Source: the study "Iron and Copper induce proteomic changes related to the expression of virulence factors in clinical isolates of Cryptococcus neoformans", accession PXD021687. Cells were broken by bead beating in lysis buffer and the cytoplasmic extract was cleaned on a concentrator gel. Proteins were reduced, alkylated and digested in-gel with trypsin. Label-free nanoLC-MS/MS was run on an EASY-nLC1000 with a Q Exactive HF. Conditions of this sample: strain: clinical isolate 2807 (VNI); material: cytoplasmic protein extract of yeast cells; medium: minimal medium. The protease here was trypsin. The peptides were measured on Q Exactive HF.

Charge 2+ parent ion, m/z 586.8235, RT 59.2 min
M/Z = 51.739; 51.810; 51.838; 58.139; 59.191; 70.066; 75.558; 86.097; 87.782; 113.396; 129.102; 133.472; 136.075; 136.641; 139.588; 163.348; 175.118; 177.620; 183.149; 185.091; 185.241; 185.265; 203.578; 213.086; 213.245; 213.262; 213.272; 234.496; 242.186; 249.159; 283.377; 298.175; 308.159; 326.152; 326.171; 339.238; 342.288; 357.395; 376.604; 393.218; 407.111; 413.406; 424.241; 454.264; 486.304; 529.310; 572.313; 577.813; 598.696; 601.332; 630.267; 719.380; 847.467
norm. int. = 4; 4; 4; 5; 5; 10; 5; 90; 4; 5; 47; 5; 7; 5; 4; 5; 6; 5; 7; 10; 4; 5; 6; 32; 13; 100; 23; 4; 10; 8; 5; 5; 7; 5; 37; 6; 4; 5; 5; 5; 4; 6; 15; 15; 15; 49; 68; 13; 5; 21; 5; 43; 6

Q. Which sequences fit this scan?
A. DPIKFPSVNR, probability 99%

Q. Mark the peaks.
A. 70.066 [imm. P], 86.097 [imm. L/I], 175.118 [y1], 185.091 [a2], 213.086 [b2], 242.186 [internal-IK], 298.175 [a3], 308.159 [b3-18], 326.171 [b3], 339.238 [internal-PIK], 424.241 [y7^2], 454.264 [b4], 486.304 [internal-PIKF], 529.310 [y9^2], 572.313 [y5], 577.813 [parent-18^2], 601.332 [b5], 719.380 [y6]